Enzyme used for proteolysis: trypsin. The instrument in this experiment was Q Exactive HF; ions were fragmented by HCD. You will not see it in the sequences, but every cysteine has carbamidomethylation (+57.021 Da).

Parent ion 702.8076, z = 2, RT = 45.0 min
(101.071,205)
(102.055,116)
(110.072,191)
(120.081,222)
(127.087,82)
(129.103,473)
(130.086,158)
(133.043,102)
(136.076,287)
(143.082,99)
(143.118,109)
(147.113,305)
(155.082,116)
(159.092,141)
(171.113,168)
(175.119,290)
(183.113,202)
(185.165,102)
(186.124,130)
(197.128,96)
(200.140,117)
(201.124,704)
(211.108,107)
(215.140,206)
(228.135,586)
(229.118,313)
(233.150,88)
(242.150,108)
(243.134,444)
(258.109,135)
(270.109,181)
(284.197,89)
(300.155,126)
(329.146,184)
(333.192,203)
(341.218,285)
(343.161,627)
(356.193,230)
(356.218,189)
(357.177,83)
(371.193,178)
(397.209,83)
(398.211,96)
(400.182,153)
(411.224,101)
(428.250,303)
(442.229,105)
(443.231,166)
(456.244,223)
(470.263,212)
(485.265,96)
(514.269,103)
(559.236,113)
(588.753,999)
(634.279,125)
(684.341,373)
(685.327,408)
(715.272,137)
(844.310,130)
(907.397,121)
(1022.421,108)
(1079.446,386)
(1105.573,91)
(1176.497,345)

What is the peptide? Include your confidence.
EVPGDCLGDEWK, near certain, 99%

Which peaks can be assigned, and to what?
102.06	a_1+
129.10	y_1-H2O+
130.09	y_1-NH3+
133.04	imm(C(cam))
147.11	y_1+
159.09	imm(W)
201.12	a_2+
211.11	b_2-H2O+
229.12	b_2+
270.11	internal-PGD
333.19	y_2+
588.75	y_10++
634.28	y_5+
907.40	y_7+
1022.42	y_8+
1079.45	y_9+
1176.50	y_10+

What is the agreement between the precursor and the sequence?
The mass error is -1.5 ppm, as the calculated m/z is 702.8086.

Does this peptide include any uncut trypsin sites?
Missed sites: 0.